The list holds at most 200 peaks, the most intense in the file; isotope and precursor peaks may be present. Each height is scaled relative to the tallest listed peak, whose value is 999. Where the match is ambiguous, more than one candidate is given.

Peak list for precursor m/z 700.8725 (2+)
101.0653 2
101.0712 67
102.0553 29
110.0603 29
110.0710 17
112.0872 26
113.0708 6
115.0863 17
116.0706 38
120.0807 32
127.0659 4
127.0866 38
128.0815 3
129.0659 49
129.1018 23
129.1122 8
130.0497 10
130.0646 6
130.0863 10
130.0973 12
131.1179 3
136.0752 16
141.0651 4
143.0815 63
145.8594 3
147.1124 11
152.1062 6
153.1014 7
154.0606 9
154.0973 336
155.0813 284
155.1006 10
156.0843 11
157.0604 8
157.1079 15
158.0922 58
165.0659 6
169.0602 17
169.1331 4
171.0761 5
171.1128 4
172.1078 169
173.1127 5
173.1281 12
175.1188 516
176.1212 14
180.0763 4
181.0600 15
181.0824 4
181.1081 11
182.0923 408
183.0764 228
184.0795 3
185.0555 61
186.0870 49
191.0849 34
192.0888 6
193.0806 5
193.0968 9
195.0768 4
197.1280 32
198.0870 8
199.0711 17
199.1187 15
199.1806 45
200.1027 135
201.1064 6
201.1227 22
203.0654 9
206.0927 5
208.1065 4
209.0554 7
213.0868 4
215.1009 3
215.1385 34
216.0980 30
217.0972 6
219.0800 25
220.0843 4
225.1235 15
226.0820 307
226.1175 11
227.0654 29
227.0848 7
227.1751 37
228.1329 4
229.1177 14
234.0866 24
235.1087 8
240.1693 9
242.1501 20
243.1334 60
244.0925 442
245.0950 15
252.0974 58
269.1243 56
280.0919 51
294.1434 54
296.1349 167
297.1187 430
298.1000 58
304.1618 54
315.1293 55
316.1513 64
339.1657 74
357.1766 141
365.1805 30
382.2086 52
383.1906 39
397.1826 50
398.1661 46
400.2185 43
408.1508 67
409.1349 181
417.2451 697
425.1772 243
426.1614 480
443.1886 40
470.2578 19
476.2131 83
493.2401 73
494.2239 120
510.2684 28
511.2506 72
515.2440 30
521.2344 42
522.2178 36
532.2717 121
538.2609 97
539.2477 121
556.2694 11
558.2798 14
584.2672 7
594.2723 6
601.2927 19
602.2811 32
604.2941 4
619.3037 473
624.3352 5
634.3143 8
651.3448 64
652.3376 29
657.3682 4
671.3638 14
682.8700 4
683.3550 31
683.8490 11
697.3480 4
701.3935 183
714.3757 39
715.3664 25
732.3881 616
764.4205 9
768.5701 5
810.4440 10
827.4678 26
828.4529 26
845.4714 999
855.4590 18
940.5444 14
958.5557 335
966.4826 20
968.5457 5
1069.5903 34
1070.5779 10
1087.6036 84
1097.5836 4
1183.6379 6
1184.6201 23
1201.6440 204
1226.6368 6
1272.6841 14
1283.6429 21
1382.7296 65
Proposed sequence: QANEILLSDLER
Confidence: firm
Calculated monoisotopic mass: 1399.7307 Da
Precursor mass error: -0.2 ppm
Share of listed intensity explained: 74%
Cleavages seen: 11 of 11
Organism: Priestia megaterium
Residues whose order the peaks leave open: none
Fragment matches: 101.0712 is a1, 102.0553 is immonium E, 112.0872 is immonium R-NH3, 129.1122 is immonium R, 157.1079 is y1-H2O, 158.0922 is y1-NH3, 172.1078 is a2, 173.1127 is a2 isotope, 173.1281 is int. LS-CO, 175.1188 is y1, 176.1212 is y1 isotope, 182.0923 is b2-H2O, 183.0764 is b2-NH3, 184.0795 is b2-NH3 isotope, 185.0555 is int. SD-H2O, 186.0870 is int. AN, 199.1806 is int. IL-CO, 200.1027 is b2, 201.1064 is b2 isotope, 201.1227 is int. LS, 203.0654 is int. SD, 215.1385 is int. EI-CO, 216.0980 is int. NE-CO, 225.1235 is int. EI-H2O, 226.0820 is int. NE-H2O, 227.0848 is int. NE-H2O isotope, 227.1751 is int. IL, 229.1177 is int. DL, 243.1334 is int. EI, 244.0925 is int. NE, 245.0950 is int. NE isotope, 296.1349 is b3-H2O, 297.1187 is b3-NH3, 304.1618 is y2, 315.1293 is int. ANE, 316.1513 is int. LSD, 339.1657 is int. NEI-H2O, 357.1766 is int. NEI, 400.2185 is y3-NH3, 417.2451 is y3, 425.1772 is b4-H2O, 426.1614 is b4-NH3, 443.1886 is b4, 470.2578 is int. NEIL, 515.2440 is y4-NH3, 532.2717 is y4, 538.2609 is b5-H2O, 539.2477 is b5-NH3, 556.2694 is b5, 601.2927 is y5-H2O, 602.2811 is y5-NH3, 619.3037 is y5, 651.3448 is b6-H2O, 714.3757 is y6-H2O, 715.3664 is y6-NH3, 732.3881 is y6, 827.4678 is y7-H2O, 828.4529 is y7-NH3, 845.4714 is y7, 940.5444 is y8-H2O, 958.5557 is y8, 966.4826 is b9-H2O, 1069.5903 is y9-H2O, 1070.5779 is y9-NH3, 1087.6036 is y9, 1097.5836 is b10, 1183.6379 is y10-H2O, 1184.6201 is y10-NH3, 1201.6440 is y10, 1272.6841 is y11

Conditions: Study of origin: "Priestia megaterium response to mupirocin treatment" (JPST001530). Sample species: Priestia megaterium NBRC 15308 = ATCC 14581. Sample conditions: strain: NBRC 15308 (ATCC 14581). Protease: trypsin. The spectra were recorded on Q Exactive.